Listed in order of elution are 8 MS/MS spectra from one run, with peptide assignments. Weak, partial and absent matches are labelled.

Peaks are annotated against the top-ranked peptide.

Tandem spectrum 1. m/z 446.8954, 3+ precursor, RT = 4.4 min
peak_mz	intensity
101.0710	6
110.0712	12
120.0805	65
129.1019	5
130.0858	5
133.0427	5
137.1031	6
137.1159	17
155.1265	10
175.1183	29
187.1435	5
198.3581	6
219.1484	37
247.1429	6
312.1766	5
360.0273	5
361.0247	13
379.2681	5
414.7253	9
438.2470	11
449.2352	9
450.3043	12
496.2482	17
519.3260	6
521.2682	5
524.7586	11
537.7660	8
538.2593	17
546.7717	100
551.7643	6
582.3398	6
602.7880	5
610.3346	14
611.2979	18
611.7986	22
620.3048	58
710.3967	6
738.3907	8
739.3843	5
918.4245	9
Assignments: y1 +R at 175.1183, y2 +H at 312.1766, y8^2+ at 496.2482, y9^2+ +T at 546.7717, y10^2+ +F at 620.3048, b2 +VF at 247.1429, b4 +TT at 449.2352, y9-18^2+ at 537.7660, y9-17^2+ at 538.2593, y10-18^2+ at 611.2979, y10-17^2+ at 611.7986, a2 at 219.1484, immonium H at 110.0712, immonium F at 120.0805
Likeliest peptide: VFTTNNGRHHR
Reliability: very strong, 99%

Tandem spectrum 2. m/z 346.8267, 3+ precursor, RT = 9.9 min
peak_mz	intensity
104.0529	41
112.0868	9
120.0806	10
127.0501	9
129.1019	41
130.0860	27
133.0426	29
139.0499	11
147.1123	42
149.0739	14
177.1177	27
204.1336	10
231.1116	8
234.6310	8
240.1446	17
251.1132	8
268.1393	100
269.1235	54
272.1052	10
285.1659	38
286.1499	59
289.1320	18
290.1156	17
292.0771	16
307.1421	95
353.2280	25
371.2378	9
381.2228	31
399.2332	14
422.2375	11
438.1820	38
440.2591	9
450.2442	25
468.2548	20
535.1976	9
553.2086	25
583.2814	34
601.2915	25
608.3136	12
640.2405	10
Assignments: y1 +K at 147.1123, y2 +C(cam) at 307.1421, y3 +M at 438.1820, y4 +D at 553.2086, y5 +S at 640.2405, b2 +ER at 286.1499, b3 +I at 399.2332, b5 +SD at 601.2915, y1-18 at 129.1019, y1-17 at 130.0860, y2-18 at 289.1320, y2-17 at 290.1156, y4-18 at 535.1976, b2-18 at 268.1393, b2-17 at 269.1235, b3-18 at 381.2228, b4-18 at 468.2548, b4-18^2+ at 234.6310, b5-18 at 583.2814, a3 at 371.2378, int. MC(cam) at 292.0771, immonium M at 104.0529, immonium R-17 at 112.0868, immonium C(cam) at 133.0426
Likeliest peptide: ERISDMC(cam)K
Reliability: very strong, 99%

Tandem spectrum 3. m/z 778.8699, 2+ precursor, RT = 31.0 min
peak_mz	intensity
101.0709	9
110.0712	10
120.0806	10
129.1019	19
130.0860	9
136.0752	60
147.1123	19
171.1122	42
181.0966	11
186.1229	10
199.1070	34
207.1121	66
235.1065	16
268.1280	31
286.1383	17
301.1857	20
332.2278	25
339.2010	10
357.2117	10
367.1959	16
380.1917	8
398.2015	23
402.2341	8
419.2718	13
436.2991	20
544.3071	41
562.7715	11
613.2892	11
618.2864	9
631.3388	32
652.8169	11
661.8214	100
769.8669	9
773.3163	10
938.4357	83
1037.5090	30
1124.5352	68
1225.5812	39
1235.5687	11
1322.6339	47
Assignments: y1 +K at 147.1123, y3 +GK at 332.2278, y5 +PD at 544.3071, y6 +S at 631.3388, y8 +C(cam)F at 938.4357, y9 +V at 1037.5090, y10 +S at 1124.5352, y10^2+ at 562.7715, y11 +T at 1225.5812, y11^2+ at 613.2892, y12 +P at 1322.6339, y12^2+ at 661.8214, b2 +AY at 235.1065, y1-18 at 129.1019, y1-17 at 130.0860, y12-18^2+ at 652.8169, a2 at 207.1121, precursor-18^2+ at 769.8669, int. PT-28 at 171.1122, int. PT-18 at 181.0966, int. GK at 186.1229, int. PT at 199.1070, int. PTS-18 at 268.1280, int. PTS at 286.1383, int. PDGK at 398.2015, immonium F at 120.0806, immonium Y at 136.0752
Likeliest peptide: AYPTSVC(cam)FSPDGKK
Reliability: very strong, 99%

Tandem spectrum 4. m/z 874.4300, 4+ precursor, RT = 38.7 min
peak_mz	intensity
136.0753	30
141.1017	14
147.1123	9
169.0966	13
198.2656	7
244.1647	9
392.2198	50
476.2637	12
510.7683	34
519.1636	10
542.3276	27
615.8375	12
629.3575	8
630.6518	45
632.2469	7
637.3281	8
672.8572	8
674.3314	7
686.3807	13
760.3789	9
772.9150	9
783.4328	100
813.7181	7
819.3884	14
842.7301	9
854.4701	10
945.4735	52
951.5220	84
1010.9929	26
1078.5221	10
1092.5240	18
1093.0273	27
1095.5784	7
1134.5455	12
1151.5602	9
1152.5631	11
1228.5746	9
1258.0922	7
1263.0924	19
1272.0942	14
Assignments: y1 +K at 147.1123, y5 at 542.3276, y6 +S at 629.3575, y7 +G at 686.3807, y8 +P at 783.4328, y8^2+ at 392.2198, y9 +A at 854.4701, y10 +P at 951.5220, y10^2+ at 476.2637, y12 +GS at 1095.5784, b9^2+ at 510.7683, b11^2+ +PL at 615.8375, b12^2+ +N at 672.8572, b14^2+ +TV at 772.9150, b17^2+ +TED at 945.4735, b17^3+ at 630.6518, b18^2+ +M at 1010.9929, b18^3+ at 674.3314, b19^2+ +Y at 1092.5240, b22^2+ +TNG at 1228.5746, b22^3+ at 819.3884, b23^2+ +S at 1272.0942, b23-18^2+ at 1263.0924, int. PA-28 at 141.1017, int. PA at 169.0966, immonium Y at 136.0753, b19^2+ isotope at 1093.0273
Likeliest peptide: RSRPEAVSHPLNTVTEDMYTNGSPAPGSPAQVK with an M+1 precursor
Reliability: strong, 90%

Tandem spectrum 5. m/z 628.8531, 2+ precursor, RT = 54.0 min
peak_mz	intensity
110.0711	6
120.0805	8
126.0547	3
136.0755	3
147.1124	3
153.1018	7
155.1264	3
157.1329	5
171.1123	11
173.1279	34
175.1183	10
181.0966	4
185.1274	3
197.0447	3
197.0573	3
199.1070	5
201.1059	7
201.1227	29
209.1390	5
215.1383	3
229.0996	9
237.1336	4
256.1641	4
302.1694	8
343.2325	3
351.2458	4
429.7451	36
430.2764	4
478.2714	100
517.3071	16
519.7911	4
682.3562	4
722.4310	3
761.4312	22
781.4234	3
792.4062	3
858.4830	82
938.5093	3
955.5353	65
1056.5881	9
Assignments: y1 +R at 175.1183, y4 +GVV at 430.2764, y5 +S at 517.3071, y7 +ML at 761.4312, y8 +P at 858.4830, y8^2+ at 429.7451, y9 +P at 955.5353, y9^2+ at 478.2714, y10 +T at 1056.5881, b2 +SL at 201.1227, b3 +T at 302.1694, y9-17 at 938.5093, y10-18^2+ at 519.7911, a2 at 173.1279, int. TP-28 at 171.1123, int. TP-18 at 181.0966, int. TP at 199.1070, int. PM-28 at 201.1059, int. LT at 215.1383, int. PM at 229.0996, int. GVV at 256.1641
Likeliest peptide: SLTPPMLSGVVR
Reliability: very strong, 99%

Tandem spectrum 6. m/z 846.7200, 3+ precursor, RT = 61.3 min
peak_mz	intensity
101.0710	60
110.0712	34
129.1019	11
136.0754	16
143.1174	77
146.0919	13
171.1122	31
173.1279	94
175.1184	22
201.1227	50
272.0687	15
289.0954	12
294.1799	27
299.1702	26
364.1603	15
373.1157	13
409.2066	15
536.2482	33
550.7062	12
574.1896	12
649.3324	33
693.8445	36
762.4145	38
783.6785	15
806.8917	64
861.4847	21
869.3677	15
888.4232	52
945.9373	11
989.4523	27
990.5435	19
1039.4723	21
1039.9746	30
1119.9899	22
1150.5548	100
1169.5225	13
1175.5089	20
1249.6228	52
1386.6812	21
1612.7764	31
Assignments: y1 +R at 175.1184, y4 +TME at 536.2482, y5 +L at 649.3324, y6 +L at 762.4145, y7 +V at 861.4847, y9 +C(cam)E at 1150.5548, y10 +V at 1249.6228, y11 +H at 1386.6812, y11^2+ at 693.8445, y13 +PE at 1612.7764, y13^2+ at 806.8917, y14^2+ +Y at 888.4232, y15^2+ +D at 945.9373, y16^2+ +S at 989.4523, y17^2+ +T at 1039.9746, y18^2+ +C(cam) at 1119.9899, b2 +AV at 171.1122, b3 +Q at 299.1702, y19-17^2+ at 1175.5089, a2 at 143.1174, int. QC(cam) at 289.0954, int. PEH at 364.1603, immonium Q at 101.0710, immonium H at 110.0712, immonium Y at 136.0754
Likeliest peptide: AVQC(cam)TSDYPEHVC(cam)EVLLTMER with an M+1 precursor
Reliability: strong, 90%

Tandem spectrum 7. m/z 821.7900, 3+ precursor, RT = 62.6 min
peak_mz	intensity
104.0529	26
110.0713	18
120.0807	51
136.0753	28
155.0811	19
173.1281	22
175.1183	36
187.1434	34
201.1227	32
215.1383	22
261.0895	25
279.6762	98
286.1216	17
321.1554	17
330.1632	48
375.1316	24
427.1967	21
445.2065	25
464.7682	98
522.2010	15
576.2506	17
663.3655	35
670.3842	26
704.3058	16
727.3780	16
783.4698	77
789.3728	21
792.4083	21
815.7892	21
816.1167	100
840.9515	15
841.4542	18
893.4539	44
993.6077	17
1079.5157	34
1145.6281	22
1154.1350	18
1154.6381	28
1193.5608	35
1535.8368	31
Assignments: y1 +R at 175.1183, y4^2+ +RIN at 279.6762, y8^2+ at 464.7682, y15^2+ at 840.9515, y21^2+ at 1154.1350, b6 at 670.3842, b7 +L at 783.4698, b9 +PL at 993.6077, b14 at 1535.8368, y6-17 at 727.3780, y21-17^2+ at 1145.6281, precursor-18^3+ at 815.7892, precursor-17^3+ at 816.1167, int. TV-28 at 173.1281, int. TV at 201.1227, int. ETV at 330.1632, y15^2+ isotope at 841.4542, y21^2+ isotope at 1154.6381
Likeliest peptide: RLETVALPLQGLEDLAADRINR
Reliability: strong, 90%

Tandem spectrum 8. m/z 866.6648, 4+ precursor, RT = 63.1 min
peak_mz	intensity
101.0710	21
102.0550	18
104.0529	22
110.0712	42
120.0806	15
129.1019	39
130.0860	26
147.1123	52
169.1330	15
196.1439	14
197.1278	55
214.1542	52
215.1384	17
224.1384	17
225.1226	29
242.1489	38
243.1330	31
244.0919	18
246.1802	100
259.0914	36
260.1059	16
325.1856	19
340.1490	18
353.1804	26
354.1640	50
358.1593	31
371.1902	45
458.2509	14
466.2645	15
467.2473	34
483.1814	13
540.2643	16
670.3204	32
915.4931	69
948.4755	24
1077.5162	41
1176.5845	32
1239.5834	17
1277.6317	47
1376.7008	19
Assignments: y1 +K at 147.1123, y2 +V at 246.1802, y8 at 915.4931, y8^2+ at 458.2509, b2 +QL at 242.1489, b3 +E at 371.1902, y1-18 at 129.1019, y1-17 at 130.0860, b2-18 at 224.1384, b2-17 at 225.1226, b3-18 at 353.1804, b3-17 at 354.1640, b4-18 at 466.2645, b4-17 at 467.2473, a1 at 101.0710, a2 at 214.1542, int. LE-28 at 215.1384, int. LE at 243.1330, int. QD at 244.0919, int. MQ at 260.1059, int. PQV at 325.1856, int. PQVVMD at 670.3204, immonium E at 102.0550, immonium M at 104.0529, immonium H at 110.0712
Likeliest peptide: QLELMQDQGALEQLC(cam)HSVMEAHPQVVMDVK
Reliability: weak, 60%

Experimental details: Sample from Homo sapiens. Experimental condition: strain: HEK293; material: cells; extract: total proteome; method: SILAC labelling; fraction: 09. Enzyme: trypsin. Fragmentation technique: HCD.